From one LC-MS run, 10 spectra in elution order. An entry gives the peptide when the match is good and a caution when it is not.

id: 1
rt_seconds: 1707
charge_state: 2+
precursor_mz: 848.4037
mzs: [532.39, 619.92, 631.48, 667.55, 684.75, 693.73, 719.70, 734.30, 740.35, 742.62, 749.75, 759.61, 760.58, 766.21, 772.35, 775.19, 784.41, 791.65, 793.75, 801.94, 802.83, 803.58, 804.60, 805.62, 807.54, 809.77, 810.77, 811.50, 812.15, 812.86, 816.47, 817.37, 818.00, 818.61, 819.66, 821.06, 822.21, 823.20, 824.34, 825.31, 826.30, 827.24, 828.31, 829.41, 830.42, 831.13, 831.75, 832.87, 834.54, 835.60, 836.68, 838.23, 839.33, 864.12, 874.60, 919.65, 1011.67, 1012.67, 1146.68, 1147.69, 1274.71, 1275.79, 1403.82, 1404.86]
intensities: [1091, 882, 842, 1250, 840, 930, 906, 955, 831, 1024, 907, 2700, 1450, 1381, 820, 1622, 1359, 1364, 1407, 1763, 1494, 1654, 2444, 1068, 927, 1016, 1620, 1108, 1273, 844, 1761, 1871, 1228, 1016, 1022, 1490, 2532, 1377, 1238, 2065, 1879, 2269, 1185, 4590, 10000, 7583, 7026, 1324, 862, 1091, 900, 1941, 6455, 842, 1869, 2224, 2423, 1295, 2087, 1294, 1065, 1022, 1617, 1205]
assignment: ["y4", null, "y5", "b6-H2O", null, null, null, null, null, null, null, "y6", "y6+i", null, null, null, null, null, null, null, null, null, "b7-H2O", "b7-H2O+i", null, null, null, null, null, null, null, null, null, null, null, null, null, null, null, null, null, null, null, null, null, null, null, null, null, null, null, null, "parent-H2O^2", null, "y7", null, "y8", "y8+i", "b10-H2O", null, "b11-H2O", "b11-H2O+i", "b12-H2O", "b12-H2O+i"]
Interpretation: QAQEN(+0.98)LHDQVQEQK (low, 60%) or QAQ(+0.98)ENLHDQVQEQK (very low, 35%)
The site of the modification is ambiguous.
Taxon: Homo sapiens

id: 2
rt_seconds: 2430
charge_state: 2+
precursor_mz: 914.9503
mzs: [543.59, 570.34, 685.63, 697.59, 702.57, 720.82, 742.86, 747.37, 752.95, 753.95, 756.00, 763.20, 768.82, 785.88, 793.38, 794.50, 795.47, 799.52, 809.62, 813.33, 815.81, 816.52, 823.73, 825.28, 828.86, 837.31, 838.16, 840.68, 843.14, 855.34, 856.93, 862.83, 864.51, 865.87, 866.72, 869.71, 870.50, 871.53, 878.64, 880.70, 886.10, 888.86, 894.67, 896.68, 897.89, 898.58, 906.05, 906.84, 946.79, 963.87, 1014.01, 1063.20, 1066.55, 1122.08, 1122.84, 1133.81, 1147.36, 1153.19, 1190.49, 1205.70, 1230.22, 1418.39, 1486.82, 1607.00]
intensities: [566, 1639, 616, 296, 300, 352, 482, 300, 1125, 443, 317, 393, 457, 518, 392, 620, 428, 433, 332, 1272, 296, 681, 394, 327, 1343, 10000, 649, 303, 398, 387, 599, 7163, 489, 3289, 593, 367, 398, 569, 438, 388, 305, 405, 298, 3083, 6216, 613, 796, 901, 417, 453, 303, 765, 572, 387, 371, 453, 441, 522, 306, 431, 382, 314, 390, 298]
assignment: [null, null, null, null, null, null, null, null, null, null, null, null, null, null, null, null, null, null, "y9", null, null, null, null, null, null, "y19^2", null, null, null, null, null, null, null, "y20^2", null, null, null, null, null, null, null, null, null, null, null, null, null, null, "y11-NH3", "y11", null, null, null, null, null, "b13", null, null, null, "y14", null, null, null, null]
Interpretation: VGPP(+15.99)GP(+15.99)SGNAGPP(+15.99)GPP(+15.99)GPAGK (very low, 15%) or VGP(+15.99)P(+15.99)GPSGNAGPP(+15.99)GPP(+15.99)GPAGK (very low, 15%)
The site of the modification is ambiguous.

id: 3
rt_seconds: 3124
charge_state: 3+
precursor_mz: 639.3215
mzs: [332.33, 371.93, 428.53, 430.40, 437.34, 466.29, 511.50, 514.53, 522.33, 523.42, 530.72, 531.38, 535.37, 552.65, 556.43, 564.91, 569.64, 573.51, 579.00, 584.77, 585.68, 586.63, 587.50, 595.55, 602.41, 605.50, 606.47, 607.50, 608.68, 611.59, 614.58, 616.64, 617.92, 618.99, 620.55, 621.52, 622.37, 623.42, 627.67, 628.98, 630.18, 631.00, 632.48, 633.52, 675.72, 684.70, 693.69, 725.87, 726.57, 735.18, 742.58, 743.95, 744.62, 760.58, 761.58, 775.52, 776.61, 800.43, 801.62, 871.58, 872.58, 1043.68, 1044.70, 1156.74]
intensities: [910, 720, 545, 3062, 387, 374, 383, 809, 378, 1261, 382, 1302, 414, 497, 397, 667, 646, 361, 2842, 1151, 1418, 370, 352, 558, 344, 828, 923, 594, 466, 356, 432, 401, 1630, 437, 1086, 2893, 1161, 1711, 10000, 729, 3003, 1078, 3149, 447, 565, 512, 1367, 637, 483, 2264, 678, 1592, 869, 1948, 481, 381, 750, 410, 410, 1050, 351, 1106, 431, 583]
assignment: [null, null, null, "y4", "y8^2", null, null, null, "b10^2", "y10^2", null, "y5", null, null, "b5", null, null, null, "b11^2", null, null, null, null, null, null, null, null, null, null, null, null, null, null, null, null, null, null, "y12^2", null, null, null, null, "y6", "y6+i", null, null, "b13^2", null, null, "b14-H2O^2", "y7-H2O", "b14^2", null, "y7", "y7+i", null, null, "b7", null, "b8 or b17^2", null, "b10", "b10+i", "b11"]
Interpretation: KVQAEDEAN(+0.98)GLQTTPASR (high, 85%)
Error: +7.5 ppm | Taxon: Homo sapiens | Stretches of unproven order: K1-E5, N9-G10, P15-R18

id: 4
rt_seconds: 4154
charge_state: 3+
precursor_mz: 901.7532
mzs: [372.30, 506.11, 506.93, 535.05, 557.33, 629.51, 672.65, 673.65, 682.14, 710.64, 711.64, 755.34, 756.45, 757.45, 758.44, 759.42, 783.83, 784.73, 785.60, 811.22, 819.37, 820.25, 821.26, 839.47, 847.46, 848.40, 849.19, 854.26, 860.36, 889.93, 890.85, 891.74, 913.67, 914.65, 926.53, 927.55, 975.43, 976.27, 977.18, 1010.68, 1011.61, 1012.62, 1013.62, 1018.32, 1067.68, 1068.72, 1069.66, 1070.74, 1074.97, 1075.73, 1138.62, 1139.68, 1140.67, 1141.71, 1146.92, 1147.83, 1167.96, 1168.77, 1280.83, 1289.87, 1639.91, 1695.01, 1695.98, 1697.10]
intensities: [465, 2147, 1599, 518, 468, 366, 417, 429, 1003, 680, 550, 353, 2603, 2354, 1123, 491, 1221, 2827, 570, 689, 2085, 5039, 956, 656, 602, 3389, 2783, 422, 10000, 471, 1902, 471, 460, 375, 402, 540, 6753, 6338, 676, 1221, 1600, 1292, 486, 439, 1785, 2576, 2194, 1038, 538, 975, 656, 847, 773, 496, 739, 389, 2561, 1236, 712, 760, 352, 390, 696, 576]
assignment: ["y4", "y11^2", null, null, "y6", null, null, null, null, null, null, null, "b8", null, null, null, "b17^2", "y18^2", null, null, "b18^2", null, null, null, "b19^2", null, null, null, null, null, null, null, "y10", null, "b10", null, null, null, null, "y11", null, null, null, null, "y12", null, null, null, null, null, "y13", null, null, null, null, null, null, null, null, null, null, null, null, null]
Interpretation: GAP(+15.99)GDRGEP(+15.99)GPP(+15.99)GPAGFAGPP(+15.99)GADGQPGAK (very low, 30%)

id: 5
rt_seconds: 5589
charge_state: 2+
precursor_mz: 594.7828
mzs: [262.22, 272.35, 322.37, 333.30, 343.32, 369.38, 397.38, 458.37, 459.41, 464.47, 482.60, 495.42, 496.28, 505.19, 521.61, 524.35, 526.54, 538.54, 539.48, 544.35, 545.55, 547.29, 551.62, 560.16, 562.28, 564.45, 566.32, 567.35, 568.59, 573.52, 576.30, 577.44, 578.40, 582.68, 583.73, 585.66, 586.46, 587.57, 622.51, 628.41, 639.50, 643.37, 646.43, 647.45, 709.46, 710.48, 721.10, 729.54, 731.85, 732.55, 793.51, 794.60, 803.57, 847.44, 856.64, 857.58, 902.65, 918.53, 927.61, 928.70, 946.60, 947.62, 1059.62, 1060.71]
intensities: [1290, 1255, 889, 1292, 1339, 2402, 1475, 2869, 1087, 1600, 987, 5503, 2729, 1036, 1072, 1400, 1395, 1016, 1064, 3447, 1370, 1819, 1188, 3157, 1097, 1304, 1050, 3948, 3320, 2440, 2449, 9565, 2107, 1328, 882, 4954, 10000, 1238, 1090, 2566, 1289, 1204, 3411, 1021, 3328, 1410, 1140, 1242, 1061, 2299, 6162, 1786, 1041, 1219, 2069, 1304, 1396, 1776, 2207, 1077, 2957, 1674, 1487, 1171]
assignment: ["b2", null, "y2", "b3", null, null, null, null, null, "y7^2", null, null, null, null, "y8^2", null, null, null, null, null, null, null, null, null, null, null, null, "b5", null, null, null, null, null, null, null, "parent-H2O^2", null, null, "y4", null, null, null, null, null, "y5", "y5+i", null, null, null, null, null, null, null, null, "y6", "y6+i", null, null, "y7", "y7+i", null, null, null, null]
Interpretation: FNAFSYHFR (very high, 99%)
Error: -0.2 ppm | Taxon: Homo sapiens | Specificity: one end was not made by the enzyme | Stretches of unproven order: Y6-H7, F8-R9

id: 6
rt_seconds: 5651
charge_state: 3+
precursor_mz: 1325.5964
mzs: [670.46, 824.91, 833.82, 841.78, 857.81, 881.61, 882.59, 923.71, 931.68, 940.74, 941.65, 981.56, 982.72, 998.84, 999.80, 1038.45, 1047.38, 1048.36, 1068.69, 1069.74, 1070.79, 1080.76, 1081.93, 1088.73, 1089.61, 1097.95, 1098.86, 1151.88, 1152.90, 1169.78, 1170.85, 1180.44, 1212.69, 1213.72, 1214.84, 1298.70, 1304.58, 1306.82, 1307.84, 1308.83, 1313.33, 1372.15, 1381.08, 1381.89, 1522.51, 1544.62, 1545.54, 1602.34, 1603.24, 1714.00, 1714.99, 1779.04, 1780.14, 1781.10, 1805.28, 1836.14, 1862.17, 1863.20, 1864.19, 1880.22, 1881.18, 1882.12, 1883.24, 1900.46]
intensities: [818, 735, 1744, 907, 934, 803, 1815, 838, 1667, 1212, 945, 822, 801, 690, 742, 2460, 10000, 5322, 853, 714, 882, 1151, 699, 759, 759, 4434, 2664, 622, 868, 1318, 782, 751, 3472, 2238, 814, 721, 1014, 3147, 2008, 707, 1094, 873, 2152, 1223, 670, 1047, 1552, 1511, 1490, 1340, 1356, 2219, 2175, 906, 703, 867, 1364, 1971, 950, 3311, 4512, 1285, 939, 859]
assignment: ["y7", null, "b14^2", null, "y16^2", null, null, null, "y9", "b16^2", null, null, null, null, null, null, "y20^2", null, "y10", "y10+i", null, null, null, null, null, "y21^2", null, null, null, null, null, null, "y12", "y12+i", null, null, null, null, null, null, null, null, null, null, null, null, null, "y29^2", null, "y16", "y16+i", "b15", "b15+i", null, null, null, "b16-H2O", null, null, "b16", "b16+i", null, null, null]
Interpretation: SGYEFADDRHTC(+57.02)ILITPPAN(+0.98)PC(+57.02)EDGSHTC(+57.02)APAGQAR isolated at M+2 (high, 85%)
Taxon: Homo sapiens | Stretches of unproven order: S1-D7, D8-L14, P17-N20, P21-D24, G25-S26, T28-C29, A30-R36

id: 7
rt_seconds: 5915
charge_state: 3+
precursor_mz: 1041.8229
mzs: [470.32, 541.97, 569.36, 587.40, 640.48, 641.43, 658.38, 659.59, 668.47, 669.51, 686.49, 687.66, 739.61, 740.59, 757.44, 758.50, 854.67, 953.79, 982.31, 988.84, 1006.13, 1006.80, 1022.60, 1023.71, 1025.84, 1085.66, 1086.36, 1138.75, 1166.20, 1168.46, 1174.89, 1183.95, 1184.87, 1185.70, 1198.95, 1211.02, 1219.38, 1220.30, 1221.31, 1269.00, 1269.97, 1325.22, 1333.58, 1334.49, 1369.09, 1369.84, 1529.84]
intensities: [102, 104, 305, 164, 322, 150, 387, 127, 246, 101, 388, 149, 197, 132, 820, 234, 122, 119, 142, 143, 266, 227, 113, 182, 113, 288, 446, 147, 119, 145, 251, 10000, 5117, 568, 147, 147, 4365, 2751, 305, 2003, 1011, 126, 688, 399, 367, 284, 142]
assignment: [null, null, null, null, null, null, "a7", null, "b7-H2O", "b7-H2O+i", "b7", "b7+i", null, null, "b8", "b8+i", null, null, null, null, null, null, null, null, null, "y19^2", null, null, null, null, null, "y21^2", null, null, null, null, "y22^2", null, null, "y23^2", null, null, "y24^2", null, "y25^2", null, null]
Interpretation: VSAEAEVAPVSPEVTQEVVEEHC(+57.02)ASPEDK isolated at M+1 (low, 55%) or VSAEAEVAPVSPEVTQ(+0.98)EVVEEHC(+57.02)ASPEDK (very low, 20%)
A deamidated peptide is hard to tell from a heavier isotope of the unmodified one.

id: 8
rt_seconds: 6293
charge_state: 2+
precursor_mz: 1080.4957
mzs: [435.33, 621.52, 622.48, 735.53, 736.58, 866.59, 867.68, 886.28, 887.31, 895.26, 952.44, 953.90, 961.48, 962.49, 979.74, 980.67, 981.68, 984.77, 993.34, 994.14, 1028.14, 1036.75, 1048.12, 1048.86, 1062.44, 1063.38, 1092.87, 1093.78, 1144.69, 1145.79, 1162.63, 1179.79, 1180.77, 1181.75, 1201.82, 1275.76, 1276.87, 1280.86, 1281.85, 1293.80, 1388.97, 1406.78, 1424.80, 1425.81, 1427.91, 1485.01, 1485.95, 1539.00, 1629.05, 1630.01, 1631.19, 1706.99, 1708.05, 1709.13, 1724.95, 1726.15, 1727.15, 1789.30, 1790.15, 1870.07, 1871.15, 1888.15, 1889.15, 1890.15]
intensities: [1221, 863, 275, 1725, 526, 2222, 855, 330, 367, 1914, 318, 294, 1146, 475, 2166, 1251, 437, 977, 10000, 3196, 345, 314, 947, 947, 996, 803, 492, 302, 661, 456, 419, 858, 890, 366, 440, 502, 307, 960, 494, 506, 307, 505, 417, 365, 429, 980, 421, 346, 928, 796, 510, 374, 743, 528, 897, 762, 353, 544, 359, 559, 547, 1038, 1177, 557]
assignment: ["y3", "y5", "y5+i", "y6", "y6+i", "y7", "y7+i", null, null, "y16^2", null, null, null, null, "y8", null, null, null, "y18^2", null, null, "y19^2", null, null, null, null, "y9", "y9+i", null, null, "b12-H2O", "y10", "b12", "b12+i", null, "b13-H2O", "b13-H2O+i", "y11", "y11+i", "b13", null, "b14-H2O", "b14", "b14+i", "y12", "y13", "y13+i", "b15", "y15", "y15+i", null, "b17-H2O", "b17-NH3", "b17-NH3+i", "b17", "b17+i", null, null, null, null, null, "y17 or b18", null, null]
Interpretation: SSPVC(+57.02)GSGM(+15.99)TSLLMNSVYPR isolated at M+1 (high, 90%)
Taxon: Homo sapiens | Stretches of unproven order: P3-V4, G6-S7, S16-V17, Y18-R20

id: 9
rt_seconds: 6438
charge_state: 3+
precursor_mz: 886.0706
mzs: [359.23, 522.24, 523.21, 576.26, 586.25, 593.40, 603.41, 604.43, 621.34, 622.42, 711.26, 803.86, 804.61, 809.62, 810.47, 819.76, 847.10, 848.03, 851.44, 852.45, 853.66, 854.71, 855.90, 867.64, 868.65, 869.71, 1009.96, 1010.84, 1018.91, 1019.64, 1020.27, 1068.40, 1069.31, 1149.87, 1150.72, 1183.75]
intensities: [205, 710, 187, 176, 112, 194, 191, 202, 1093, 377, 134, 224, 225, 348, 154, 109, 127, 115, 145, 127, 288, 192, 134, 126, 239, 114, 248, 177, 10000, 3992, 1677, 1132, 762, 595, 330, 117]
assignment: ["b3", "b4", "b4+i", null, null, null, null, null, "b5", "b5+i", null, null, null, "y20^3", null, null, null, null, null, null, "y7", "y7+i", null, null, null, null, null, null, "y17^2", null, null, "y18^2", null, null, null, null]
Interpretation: DDQYVPQC(+57.02)DDLGHFIPLQC(+71.04)HGK (very low, 35%)

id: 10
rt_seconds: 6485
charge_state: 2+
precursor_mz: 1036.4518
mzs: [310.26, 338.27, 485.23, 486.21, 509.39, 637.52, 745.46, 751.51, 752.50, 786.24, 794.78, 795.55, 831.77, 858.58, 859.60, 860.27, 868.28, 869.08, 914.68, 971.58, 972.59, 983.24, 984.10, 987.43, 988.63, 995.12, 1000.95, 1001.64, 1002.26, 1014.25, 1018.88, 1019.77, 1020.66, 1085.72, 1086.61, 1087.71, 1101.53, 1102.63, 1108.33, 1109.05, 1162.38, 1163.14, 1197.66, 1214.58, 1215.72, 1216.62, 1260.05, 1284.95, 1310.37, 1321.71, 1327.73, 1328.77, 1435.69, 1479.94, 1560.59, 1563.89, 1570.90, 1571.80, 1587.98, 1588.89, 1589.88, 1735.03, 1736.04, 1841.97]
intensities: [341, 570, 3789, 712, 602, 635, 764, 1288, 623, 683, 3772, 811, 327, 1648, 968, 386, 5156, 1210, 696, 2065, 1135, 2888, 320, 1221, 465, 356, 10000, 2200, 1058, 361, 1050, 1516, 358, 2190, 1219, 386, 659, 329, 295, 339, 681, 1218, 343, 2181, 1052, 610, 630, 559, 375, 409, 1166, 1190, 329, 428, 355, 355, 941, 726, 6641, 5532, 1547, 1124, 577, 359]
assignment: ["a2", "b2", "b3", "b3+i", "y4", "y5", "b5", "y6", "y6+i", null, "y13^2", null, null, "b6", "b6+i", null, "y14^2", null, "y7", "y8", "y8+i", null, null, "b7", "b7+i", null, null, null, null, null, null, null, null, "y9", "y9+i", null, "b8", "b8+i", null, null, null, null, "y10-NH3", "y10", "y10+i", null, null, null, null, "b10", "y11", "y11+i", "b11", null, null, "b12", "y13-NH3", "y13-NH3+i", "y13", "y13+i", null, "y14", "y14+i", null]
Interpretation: C(+71.04)YFPYLENGYNQNYGR (moderate, 75%)

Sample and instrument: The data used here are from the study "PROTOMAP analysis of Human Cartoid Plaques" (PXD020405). The biological material was derived from Homo sapiens. The sample: material: carotid atherosclerotic plaque tissue; clinical group: carotid atherosclerosis; method: SDS-PAGE in-gel tryptic digest, label-free LC-MS/MS; fraction: gel band 3. Digestion protease: trypsin. Fragmentation mode: CID. Fragments were measured at unit resolution, so match them within 0.5 m/z.